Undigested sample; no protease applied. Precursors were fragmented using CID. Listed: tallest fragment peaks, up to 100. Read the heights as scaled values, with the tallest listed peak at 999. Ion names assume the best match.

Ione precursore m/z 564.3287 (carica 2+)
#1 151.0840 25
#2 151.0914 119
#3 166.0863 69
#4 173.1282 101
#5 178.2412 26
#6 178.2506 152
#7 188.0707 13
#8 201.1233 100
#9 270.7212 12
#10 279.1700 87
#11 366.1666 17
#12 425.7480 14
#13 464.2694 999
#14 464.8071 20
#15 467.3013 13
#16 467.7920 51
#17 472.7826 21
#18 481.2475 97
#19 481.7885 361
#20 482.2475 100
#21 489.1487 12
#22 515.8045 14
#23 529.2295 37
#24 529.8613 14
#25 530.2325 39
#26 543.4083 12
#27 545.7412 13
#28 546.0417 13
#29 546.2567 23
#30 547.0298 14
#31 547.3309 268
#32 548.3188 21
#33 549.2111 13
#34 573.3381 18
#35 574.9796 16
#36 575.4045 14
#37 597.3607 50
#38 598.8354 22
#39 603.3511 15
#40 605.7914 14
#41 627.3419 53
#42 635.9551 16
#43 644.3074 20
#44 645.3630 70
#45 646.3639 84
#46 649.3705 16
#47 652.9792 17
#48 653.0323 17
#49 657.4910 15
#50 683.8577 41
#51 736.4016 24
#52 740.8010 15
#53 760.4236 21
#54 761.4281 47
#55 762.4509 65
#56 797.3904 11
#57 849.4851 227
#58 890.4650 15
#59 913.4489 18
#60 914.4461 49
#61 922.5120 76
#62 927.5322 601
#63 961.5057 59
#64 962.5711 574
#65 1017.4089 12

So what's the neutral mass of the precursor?
1126.643 Da, which is the difference m/z − 1.00728 multiplied by 2.

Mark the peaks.
166.0863 -> y(1), 173.1282 -> a(2), 201.1233 -> b(2), 279.1700 -> y(2), 464.2694 -> y(7)^2+, 472.7826 -> b(8)-18^2+, 481.7885 -> b(8)^2+, 573.3381 -> b(5), 649.3705 -> internal PKFYL, 736.4016 -> b(6), 762.4509 -> internal PKFYLL, 849.4851 -> b(7), 927.5322 -> y(7), 962.5711 -> b(8)

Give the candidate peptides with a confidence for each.
SLPKFYLLF (98%)

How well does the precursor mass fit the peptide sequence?
A theoretical m/z of 564.3286 puts the error at +0.2 ppm.

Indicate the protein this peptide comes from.
Neurofibromin (NF1, P21359), residues 2157 to 2165.

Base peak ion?
For m/z 464.2694, the assignment is y(7)^2+: the last 7 residues (PKFYLLF), charge 2+.

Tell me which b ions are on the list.
b2, b5, b6, b7 and b8.